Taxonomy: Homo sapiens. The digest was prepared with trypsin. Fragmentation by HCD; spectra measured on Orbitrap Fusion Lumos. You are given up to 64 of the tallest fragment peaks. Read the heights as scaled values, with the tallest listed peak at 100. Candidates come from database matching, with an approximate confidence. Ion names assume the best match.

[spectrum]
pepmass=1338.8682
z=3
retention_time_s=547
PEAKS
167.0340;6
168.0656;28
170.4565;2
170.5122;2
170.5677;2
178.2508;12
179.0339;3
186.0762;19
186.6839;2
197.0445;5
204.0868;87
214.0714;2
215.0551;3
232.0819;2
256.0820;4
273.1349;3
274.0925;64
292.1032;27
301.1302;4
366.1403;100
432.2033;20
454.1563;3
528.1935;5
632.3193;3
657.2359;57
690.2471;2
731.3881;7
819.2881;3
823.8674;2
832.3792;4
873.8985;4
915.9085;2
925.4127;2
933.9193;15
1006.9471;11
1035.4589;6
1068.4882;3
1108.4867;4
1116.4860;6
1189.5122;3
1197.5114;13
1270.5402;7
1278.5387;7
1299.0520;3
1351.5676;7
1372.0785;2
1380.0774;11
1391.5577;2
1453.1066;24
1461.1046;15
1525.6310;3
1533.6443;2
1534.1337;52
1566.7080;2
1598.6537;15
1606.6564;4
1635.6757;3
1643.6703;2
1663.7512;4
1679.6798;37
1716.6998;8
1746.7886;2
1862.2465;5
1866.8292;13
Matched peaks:
y3 +PC(cam)R	432.20
y5 +TV	632.32
y6 +V	731.39
b2 +HY	301.13
a2	273.13
HexNAc-2H2O	168.07
HexNAc-H2O	186.08
HexNAc	204.09
NeuAc-H2O	274.09
NeuAc	292.10
HexHexNAc	366.14
Hex2HexNAc	528.19
HexHexNAcNeuAc	657.24
Y0²⁺	832.38
Y1²⁺	933.92
Y1+Fuc²⁺	1006.95
Y2²⁺	1035.46
Y2+Fuc²⁺	1108.49
Y3²⁺	1116.49
Y4²⁺	1197.51
Y5²⁺	1278.54
Y0	1663.75
Y1	1866.83
Candidates, best first:
1. HYTN(HexNAc4Hex5Fuc1NeuAc2)SSQDVTVPC(cam)R (prob. 90%)
Modified residues: an N-glycan of composition HexNAc4Hex5Fuc1NeuAc2 on N4 and carbamidomethylation on C13; Calculated monoisotopic mass: 4013.5724 Da; Bond coverage: 4 of 13; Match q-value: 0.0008; Precursor neutral mass: 4013.583 Da; Order not shown by the fragments: H1-Y2, T3-D8, T10-V11, P12-R14